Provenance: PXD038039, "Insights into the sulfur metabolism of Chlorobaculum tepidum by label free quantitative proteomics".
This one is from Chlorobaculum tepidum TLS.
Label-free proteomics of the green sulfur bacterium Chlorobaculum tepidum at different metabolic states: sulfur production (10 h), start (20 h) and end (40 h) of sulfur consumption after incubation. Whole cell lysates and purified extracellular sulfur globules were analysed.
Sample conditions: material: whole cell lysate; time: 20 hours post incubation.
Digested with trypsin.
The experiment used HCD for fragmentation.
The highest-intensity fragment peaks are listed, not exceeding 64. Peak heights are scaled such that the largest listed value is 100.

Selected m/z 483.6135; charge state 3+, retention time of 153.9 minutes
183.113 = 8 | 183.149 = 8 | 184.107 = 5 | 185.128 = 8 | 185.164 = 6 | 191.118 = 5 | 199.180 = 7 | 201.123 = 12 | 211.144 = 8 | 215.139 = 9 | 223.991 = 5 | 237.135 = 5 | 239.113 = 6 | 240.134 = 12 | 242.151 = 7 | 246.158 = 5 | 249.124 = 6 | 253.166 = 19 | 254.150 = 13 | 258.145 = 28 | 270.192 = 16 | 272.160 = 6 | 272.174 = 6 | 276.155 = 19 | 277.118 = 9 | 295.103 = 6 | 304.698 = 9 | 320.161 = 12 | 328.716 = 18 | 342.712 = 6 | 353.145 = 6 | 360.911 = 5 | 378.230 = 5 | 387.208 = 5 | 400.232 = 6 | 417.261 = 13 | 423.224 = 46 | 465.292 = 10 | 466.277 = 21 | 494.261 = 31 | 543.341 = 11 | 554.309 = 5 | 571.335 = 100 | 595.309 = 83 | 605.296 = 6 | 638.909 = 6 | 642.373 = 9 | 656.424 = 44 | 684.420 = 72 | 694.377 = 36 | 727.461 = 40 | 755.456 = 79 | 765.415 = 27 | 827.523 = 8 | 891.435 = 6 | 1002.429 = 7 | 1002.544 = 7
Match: LRFPGLAVTAFEK, high
PTMs: none; Elemental formula: C69H109N17O17; Calculated monoisotopic mass: 1447.8187 Da; Mass error: -0.0 ppm; Bond coverage: 9 of 12; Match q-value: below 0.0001; From protein: Precorrin-6y c5,15-methyltransferase, decarboxylating (cbiET, Q8KFE1); Residues: 271-283; Neutral mass: 1447.819 Da; Order not shown by the fragments: L1-R2, P4-G5, E12-K13
Annotated peaks: VT-H2O internal at 183.113 | LA internal at 185.128 | VT internal at 201.123 | GLA internal at 242.151 | FE-CO internal at 249.124 | b2-NH3 at 253.166 | AVT-H2O internal at 254.150 | y2-H2O at 258.145 | b2 at 270.192 | AVT internal at 272.160 | y2 at 276.155 | FE internal at 277.118 | TAF internal at 320.161 | b6^2+ at 342.712 | b7^2+ at 378.230 | b3-NH3 at 400.232 | b3 at 417.261 | y3 at 423.224 | y4 at 494.261 | a5 at 543.341 | b5-NH3 at 554.309 | b5 at 571.335 | y5 at 595.309 | a6 at 656.424 | b6 at 684.420 | y6 at 694.377 | a7 at 727.461 | b7 at 755.456 | y7 at 765.415